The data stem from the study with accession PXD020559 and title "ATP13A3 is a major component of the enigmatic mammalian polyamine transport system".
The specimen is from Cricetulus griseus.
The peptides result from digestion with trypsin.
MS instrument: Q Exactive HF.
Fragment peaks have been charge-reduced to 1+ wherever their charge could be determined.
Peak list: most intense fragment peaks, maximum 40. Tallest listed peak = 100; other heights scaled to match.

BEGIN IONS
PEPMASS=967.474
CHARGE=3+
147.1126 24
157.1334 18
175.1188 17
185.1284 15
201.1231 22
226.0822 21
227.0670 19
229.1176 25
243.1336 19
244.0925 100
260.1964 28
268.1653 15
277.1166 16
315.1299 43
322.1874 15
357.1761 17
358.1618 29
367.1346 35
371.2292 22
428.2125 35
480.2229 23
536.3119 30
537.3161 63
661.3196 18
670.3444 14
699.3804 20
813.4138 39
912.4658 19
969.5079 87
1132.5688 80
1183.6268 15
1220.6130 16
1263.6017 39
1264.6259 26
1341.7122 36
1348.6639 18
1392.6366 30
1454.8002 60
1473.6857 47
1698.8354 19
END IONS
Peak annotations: nothing assigned
Putative peptide: unknown